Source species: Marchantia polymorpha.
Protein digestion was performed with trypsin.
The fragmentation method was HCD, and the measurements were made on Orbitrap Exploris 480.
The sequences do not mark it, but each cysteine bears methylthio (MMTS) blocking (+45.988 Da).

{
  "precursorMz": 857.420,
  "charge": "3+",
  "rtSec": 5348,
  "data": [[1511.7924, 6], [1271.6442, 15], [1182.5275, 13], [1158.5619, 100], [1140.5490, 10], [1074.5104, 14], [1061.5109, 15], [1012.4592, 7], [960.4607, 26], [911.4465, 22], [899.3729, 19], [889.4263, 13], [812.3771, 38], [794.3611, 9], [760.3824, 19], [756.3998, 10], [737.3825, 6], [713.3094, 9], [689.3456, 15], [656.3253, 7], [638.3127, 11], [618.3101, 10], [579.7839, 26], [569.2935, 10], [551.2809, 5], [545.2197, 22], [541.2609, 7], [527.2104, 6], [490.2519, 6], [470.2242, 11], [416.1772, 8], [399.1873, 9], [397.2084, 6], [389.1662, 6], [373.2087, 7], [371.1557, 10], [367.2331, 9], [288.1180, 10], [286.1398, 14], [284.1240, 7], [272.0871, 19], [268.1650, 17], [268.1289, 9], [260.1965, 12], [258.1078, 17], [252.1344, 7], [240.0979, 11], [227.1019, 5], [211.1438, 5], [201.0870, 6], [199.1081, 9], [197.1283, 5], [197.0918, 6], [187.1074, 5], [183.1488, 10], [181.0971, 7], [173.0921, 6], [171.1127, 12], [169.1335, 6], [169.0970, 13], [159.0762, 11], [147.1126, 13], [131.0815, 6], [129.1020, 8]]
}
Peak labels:
147.1126: y1 +K
260.1965: y2 +I
490.2519: y4 +DD
618.3101: y5 +Q
689.3456: y6 +A
760.3824: y7 +A
889.4263: y8 +E
960.4607: y9 +A
1061.5109: y10 +T
1158.5619: y11 +P
579.7839: y11²⁺
1271.6442: y12 +L
159.0762: b2 +SA
288.1180: b3 +E
416.1772: b4 +Q
545.2197: b5 +E
713.3094: b7 +PA
812.3771: b8 +V
911.4465: b9 +V
129.1020: y1-H2O
1140.5490: y11-H2O
527.2104: b5-H2O
794.3611: b8-H2O
1182.5275: b12-H2O
131.0815: a2
169.0970: int. PA
171.1127: int. AV
173.0921: int. TA
181.0971: int. PT-H2O
183.1488: int. LP-CO
187.1074: int. VS
199.1081: int. PT
201.0870: int. AE
211.1438: int. LP
227.1019: int. EP
240.0979: int. EQ-H2O
258.1078: int. EQ
268.1650: int. PAV
367.2331: int. PAVV
389.1662: int. VSDS
397.2084: int. EPAV
399.1873: int. PTAE
470.2242: int. PTAEA
541.2609: int. PTAEAA
569.2935: int. PAVVSD
First choice: SAEQEPAVVSDSVLPTAEAAQDDIK
Estimated confidence: near certain
Not ruled out: none in contention
Elemental formula: C108H176N28O44
Cleavages seen: 18 of 24
From protein: Uncharacterized protein (MARPO_0081s0068, A0A2R6WKH0)
Organism: Marchantia polymorpha
Neutral mass: 2569.238 Da
Residues whose order the peaks leave open: S1-A2, P6-A7, S10-V13